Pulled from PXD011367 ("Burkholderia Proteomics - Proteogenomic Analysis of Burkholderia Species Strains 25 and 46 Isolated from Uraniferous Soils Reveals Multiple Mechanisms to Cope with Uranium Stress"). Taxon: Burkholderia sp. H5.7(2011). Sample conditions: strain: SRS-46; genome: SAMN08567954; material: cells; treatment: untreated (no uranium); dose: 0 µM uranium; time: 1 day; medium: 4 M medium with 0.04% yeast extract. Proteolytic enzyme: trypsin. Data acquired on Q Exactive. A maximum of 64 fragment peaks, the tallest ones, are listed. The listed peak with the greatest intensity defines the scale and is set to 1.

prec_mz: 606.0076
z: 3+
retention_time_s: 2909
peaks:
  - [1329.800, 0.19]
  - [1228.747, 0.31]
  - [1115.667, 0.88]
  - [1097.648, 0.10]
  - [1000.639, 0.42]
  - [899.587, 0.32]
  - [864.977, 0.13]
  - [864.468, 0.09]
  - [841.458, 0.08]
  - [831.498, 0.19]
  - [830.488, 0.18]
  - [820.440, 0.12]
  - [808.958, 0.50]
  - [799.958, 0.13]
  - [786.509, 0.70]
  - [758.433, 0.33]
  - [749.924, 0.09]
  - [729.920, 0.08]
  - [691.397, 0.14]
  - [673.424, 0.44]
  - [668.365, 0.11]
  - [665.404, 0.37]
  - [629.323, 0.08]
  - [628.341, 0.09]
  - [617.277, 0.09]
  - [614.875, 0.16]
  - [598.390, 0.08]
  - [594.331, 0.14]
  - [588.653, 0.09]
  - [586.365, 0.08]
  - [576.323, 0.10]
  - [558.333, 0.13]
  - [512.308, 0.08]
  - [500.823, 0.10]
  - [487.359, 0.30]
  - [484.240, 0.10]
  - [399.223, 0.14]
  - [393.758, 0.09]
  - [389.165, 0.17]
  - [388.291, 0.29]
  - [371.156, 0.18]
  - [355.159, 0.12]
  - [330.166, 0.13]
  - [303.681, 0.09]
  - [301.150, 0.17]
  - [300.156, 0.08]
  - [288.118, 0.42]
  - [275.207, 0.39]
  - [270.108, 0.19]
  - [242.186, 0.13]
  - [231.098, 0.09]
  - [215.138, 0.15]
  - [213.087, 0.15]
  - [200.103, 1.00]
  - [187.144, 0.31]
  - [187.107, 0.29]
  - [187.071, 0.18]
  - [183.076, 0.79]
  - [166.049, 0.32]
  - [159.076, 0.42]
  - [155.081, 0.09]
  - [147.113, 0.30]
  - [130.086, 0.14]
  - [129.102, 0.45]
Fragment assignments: 147.113 (y1+) | 275.207 (y2+) | 388.291 (y3+) | 487.359 (y4+) | 673.424 (y5+) | 786.509 (y6+) | 393.758 (y6++) | 899.587 (y7+) | 1000.639 (y8+) | 500.823 (y8++) | 1115.667 (y9+) | 558.333 (y9++) | 1228.747 (y10+) | 614.875 (y10++) | 1329.800 (y11+) | 665.404 (y11++) | 729.920 (y12++) | 758.433 (y13++) | 808.958 (y14++) | 200.103 (b2+) | 301.150 (b3+) | 129.102 (y1-H2O+) | 130.086 (y1-NH3+) | 1097.648 (y9-H2O+) | 749.924 (y13-NH3++) | 799.958 (y14-H2O++) | 864.468 (y15-NH3++) | 183.076 (b2-NH3+) | 159.076 (internal TG) | 187.071 (internal GE) | 187.144 (internal TL-CO) | 213.087 (internal ET-H2O) | 215.138 (internal TL) | 231.098 (internal ET) | 242.186 (internal IK) | 270.108 (internal TGE-H2O) | 288.118 (internal TGE) | 300.156 (internal LE(cam)) | 330.166 (internal TLD) | 389.165 (internal TGET) | 399.223 (internal LE(cam)V) | 512.308 (internal LLE(cam)V) | 864.977 (y15-NH3++ iso1)
Possible peptides:
- AQTGETLDTLLE(cam)VIKK (prob. 0.90)
Mods: carbamidomethylation on E12 | Monoisotopic mass: 1814.9989 Da | Precursor error: +1.1 ppm | Cleavages seen: 14 of 15 | Source protein: Bacterial DNA-binding family protein (hupB, A0A081V8L5) | Measured neutral mass: 1815.001 Da | Residues whose order the peaks leave open: A1-Q2